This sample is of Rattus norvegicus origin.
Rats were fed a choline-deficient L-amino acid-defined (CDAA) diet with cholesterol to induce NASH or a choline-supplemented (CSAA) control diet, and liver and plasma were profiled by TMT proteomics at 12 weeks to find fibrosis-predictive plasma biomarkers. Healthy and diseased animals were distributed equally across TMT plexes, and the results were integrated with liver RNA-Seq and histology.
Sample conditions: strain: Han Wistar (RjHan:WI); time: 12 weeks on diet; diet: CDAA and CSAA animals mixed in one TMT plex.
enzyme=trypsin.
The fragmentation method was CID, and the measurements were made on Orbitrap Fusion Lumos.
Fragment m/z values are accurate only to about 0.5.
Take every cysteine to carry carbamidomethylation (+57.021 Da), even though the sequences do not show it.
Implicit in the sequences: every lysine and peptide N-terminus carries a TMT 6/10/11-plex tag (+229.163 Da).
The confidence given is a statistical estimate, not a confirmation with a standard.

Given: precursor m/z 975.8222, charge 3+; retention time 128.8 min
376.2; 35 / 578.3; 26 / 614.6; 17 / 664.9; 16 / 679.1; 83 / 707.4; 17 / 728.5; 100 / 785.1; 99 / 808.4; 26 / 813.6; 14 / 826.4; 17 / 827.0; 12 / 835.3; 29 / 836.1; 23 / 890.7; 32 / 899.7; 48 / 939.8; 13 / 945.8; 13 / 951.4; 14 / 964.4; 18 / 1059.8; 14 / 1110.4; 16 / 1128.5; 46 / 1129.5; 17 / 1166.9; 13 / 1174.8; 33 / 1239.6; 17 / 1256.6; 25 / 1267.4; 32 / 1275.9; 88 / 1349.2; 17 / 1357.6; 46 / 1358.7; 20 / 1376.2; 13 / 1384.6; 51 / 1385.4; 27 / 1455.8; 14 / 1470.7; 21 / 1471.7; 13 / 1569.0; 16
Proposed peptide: YAEKYNEVLTQCCTESDK
ID confidence: 0.99
PTMs: only the fixed ones | Calculated mass: 2924.4504 Da | Error: -1.9 ppm | Bond coverage: 12 of 17 | Protein match: Albumin (Alb, P02770) | Taxon: Rattus norvegicus | Specificity: one end was not made by the enzyme
Assigned peaks:
* 728.5 = b8^2
* 785.1 = b9^2
* 1275.9 = b17^2
* 679.1 = b7^2
* 899.7 = b11^2
* 1128.5 = y7
* 1357.6 = y9
* 376.2 = y1
* 1174.8 = b15^2
* 1267.4 = y17^2
* 890.7 = b11-18^2
* 835.3 = b10^2
* 578.3 = y3
* 808.4 = y5
* 1256.6 = y8
* 1470.7 = y10
* 1358.7 = y9 M+1
* 1129.5 = y7 M+1
* 707.4 = y4
* 614.6 = b6^2
* 1239.6 = y8-17
* 826.4 = b10-18^2
* 1110.4 = b14^2 or y7-18
* 1569.0 = b9
* 951.4 = y6-17
* 1059.8 = b13^2
* 1455.8 = b8
* 1471.7 = y10 M+1
* 1166.9 = y15^2